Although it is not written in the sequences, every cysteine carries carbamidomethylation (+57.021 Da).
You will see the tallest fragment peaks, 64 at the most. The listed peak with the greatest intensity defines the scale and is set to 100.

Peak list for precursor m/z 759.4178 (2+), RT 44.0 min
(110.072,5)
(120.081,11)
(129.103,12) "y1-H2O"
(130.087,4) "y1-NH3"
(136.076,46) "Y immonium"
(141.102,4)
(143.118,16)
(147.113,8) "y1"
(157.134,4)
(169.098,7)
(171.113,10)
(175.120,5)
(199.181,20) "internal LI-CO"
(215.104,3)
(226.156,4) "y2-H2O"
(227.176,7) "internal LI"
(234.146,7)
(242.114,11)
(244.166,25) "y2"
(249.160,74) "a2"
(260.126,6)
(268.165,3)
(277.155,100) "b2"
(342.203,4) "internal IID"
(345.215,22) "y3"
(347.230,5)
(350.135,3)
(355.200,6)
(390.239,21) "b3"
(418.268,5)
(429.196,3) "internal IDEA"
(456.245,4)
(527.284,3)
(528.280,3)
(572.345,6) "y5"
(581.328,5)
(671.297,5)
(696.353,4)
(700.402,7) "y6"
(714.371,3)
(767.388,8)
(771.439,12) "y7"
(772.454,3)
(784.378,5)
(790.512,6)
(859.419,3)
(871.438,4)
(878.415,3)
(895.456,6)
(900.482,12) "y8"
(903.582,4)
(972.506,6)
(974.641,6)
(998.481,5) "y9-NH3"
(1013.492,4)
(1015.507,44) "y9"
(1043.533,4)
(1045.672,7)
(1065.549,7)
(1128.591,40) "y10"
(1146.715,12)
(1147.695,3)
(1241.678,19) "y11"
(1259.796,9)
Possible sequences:
#1 YLIIDEAQNLTPK [99%]
Modified residues: none
Molecular formula: C69H112N16O22
Theoretical neutral mass: 1516.8137 Da
Error: +4.8 ppm
Backbone bonds with an ion: 10 of 12
Residues whose order the peaks leave open: Y1-L2, N9-L10

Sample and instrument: Sample species: Burkholderia sp. H5.7(2011). The sample: strain: SRS-46; genome: SAMN08567954; material: cells; treatment: untreated (no uranium); dose: 0 µM uranium; time: 1 day; medium: 4 M medium with 0.04% yeast extract. The proteins had been digested by trypsin. The instrument in this experiment was Q Exactive.